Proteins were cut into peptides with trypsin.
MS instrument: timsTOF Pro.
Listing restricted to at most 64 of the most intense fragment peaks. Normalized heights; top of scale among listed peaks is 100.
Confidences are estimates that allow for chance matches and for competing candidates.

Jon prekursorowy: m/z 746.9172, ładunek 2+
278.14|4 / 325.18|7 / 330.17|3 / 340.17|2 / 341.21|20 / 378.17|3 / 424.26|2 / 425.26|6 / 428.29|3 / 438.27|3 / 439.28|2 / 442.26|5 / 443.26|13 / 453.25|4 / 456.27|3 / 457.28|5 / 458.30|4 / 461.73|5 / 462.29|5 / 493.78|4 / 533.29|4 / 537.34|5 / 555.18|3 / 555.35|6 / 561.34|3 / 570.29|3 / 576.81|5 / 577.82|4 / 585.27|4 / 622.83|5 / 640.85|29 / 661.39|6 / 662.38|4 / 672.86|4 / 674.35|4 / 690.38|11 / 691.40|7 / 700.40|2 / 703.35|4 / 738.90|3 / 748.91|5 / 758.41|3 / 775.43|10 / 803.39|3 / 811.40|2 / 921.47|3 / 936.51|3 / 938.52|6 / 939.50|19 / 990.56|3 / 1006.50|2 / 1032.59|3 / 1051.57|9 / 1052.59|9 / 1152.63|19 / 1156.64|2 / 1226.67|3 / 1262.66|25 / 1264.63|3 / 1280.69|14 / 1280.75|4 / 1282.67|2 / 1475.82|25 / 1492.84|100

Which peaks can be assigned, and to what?
parent 1492.84
y11²⁺ 640.85
y11-H2O 1262.66
b3 341.21
y10 1152.63
y11 1280.69
y4-H2O 443.26
y12²⁺ 690.38
y7 775.43
y9 1051.57
y6 661.39
b5 555.35
b5-H2O 537.34
b4 442.26
y10²⁺ 576.81
y8-NH3 921.47
b9 1032.59
y7-NH3 758.41
b4-H2O 424.26
b6-H2O 700.40

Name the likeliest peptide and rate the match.
IVQTLYNTVADKK (prob. 0.90)

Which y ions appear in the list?
y6, y7, y9, y10, y11 and y12.